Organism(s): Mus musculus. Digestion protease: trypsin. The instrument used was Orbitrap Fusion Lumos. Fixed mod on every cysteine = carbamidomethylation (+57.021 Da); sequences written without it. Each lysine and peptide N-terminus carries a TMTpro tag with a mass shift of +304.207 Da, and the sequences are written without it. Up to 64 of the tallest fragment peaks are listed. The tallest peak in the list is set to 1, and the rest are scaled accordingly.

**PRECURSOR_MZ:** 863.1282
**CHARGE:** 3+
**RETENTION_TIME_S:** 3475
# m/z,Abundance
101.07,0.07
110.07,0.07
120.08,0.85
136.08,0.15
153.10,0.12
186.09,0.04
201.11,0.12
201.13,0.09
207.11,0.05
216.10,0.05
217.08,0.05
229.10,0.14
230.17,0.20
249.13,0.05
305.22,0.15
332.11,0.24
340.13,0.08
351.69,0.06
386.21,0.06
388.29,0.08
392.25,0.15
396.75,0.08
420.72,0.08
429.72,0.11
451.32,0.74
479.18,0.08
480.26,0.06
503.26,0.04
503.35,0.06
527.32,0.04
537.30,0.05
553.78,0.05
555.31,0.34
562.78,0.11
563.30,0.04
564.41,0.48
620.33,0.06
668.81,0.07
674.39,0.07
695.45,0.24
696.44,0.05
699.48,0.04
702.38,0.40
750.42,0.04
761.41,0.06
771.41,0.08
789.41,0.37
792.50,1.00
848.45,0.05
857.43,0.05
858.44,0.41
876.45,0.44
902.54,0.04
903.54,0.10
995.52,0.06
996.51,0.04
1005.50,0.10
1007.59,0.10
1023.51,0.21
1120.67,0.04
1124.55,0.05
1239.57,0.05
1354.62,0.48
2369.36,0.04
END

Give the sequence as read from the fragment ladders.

In neutral form, the 3+ precursor at m/z 863.1282 has a mass of 2586.363 Da.

Beginning at water plus a proton (19.018), read the y ions from the C-terminus:
y1 451.32: +432.30 = K(+304.21)
y2 564.41: +113.09 = L/I
y3 695.45: +131.04 = M
y4 792.50: +97.05 = P
y6 1007.59: +215.09 = possibly N + T, or Q + S (order not shown)
y7 1120.67: +113.08 = L/I
The last y ion falls 1466.70 short of MH+, which corresponds to an unresolved gap

Starting from a proton (1.007), the b series reads from the N-terminus:
b1 392.25: +391.24 = S with the terminal +304.21
b2 555.31: +163.06 = Y
b3 702.38: +147.07 = F
b4 789.41: +87.03 = S
b5 876.45: +87.04 = S
b6 1023.51: +147.06 = F
b7 1124.55: +101.04 = T
b8 1239.57: +115.02 = D

Given the precursor mass, the b ion at 1239.57 and the y ion at 1120.67 break bonds that are 228.14 apart: an unresolved gap

Combined: SYFSSFTD(228.14 Da)L(215.09 Da)PMLK. These steps give only the mass of each gap. Mass does not tell L from I, so L stands for either.

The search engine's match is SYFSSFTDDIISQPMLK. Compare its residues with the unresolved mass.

DI weighs 228.111, for the gap of 228.14.
SQ weighs 215.091, for the gap of 215.09.
Total: 2586.354 Da calculated, 2586.363 Da from the precursor.

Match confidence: 0.99
Peak assignments: 101.07 -> Q immonium; 120.08 -> F immonium; 136.08 -> Y immonium; 201.11 -> internal PM-CO; 201.13 -> internal IS; 216.10 -> internal SQ; 217.08 -> internal TD; 229.10 -> internal PM; 249.13 -> internal FT; 305.22 -> cleaved tag; 332.11 -> internal TDD; 392.25 -> b1; 396.75 -> y4^2; 451.32 -> y1; 479.18 -> internal FTDD; 527.32 -> a2; 537.30 -> b2-H2O; 555.31 -> b2; 564.41 -> y2; 674.39 -> a3; 695.45 -> y3; 702.38 -> b3; 761.41 -> a4; 771.41 -> b4-H2O; 789.41 -> b4; 792.50 -> y4; 848.45 -> a5; 858.44 -> b5-H2O; 876.45 -> b5; 903.54 -> y5-NH3; 995.52 -> a6; 1005.50 -> b6-H2O; 1007.59 -> y6; 1023.51 -> b6; 1120.67 -> y7; 1124.55 -> b7; 1239.57 -> b8; 1354.62 -> b9